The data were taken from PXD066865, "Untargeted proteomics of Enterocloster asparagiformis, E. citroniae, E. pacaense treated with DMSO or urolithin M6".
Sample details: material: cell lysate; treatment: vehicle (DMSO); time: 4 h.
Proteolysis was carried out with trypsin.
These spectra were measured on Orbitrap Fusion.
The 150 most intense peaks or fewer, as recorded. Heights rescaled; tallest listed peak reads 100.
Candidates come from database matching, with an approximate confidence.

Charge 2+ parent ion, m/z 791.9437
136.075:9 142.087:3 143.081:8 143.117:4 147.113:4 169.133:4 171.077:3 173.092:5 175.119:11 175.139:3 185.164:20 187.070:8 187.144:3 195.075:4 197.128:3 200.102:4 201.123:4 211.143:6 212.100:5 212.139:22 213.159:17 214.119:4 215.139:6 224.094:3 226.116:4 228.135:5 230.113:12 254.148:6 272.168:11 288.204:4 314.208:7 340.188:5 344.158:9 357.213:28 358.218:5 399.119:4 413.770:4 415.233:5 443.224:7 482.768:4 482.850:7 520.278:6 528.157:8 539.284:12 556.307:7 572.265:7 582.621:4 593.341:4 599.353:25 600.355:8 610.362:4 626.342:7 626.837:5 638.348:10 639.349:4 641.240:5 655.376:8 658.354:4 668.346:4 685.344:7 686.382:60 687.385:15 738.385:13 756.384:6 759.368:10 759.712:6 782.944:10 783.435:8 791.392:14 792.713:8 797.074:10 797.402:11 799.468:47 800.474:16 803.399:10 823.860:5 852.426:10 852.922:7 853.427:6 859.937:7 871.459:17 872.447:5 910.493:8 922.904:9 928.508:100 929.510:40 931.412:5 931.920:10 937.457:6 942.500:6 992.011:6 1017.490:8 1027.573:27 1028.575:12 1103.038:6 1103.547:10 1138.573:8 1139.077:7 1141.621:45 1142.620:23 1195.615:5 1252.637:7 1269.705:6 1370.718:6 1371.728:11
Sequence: VLTQNVEISPEVVR (99%)
Mods: none
Formula: C69H119N19O23
Theoretical neutral mass: 1581.8726 Da
Intensity explained: 55%
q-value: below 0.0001
Taxon: [Clostridium] asparagiforme
Order taken from the database: V1-L2, P10-V13
Peaks accounted for: y1+ = 175.119 | a2+ = 185.164 | internal LT-CO = 187.144 | internal LT-H2O = 197.128 | internal IS = 201.123 | b2+ = 213.159 | internal NV = 214.119 | internal LT = 215.139 | internal TQ = 230.113 | b3+ = 314.208 | internal TQN = 344.158 | internal TQNV = 443.224 | b5-NH3+ = 539.284 | b5+ = 556.307 | y5+ = 599.353 | y5+ isotope = 600.355 | y11-H2O++ = 626.342 | b6-NH3+ = 638.348 | b6-NH3+ isotope = 639.349 | b6+ = 655.376 | y6+ = 686.382 | y6+ isotope = 687.385 | precursor-H2O++ = 782.944 | precursor-NH3++ = 783.435 | y7+ = 799.468 | y7+ isotope = 800.474 | y8-H2O+ = 910.493 | y8+ = 928.508 | y8+ isotope = 929.510 | y9+ = 1027.573 | y9+ isotope = 1028.575 | y10+ = 1141.621 | y10+ isotope = 1142.620 | y12+ = 1370.718